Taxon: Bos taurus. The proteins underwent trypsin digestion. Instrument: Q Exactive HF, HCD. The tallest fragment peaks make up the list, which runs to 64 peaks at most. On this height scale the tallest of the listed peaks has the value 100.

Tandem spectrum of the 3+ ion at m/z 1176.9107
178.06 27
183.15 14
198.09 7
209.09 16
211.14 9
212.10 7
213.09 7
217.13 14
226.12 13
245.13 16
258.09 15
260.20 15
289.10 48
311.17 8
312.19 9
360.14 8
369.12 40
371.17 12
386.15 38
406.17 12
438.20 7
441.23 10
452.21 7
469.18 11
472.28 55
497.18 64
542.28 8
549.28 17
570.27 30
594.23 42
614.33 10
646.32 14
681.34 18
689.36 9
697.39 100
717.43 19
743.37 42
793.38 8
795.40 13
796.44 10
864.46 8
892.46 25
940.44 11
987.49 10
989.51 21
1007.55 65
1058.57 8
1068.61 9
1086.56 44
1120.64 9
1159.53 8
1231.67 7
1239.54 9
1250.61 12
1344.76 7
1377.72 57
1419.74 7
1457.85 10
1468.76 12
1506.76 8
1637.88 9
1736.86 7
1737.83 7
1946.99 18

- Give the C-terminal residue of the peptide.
  K, that is, lysine.

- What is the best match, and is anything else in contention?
  (-17.03)-QPC(+57.02)QPPPPPQEPFVPITEEPC(+57.02)LPNVPQPDIK (99%)

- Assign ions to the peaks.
  260.20 is y2; 472.28 is y4; 697.39 is y6; 1007.55 is y9; 1120.64 is y10; 1377.72 is y12; 689.36 is y12²⁺; 1506.76 is y13; 1736.86 is y15; 1946.99 is y17; 209.09 is b2; 369.12 is b3; 497.18 is b4; 594.23 is b5; 1239.54 is b11; 469.18 is a4; 183.15 is PI-CO internal; 211.14 is PI internal; 212.10 is PN internal; 213.09 is PD internal; 217.13 is PF-CO internal; 226.12 is QP internal; 245.13 is PF internal; 258.09 is PC(+57.02) internal; 289.10 is C(+57.02)Q internal; 311.17 is PNV internal; 312.19 is PIT internal; 360.14 is TEE internal; 371.17 is PC(+57.02)L internal; 386.15 is PC(+57.02)Q internal; 438.20 is PQPD internal; 441.23 is PITE internal; 452.21 is PPQE internal; 570.27 is PITEE internal; 614.33 is PPPPPQ internal; 646.32 is PPPPQE internal; 681.34 is PC(+57.02)LPNV internal

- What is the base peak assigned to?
  m/z 697.39: y6, the last 6 residues (PQPDIK), charge 1+.

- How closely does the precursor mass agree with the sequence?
  Taking 1176.9108 as the calculated m/z, the error equals -0.1 ppm.

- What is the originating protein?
  Uncharacterized protein (LOC783113, A0A3Q1LK53), residues 23 to 53.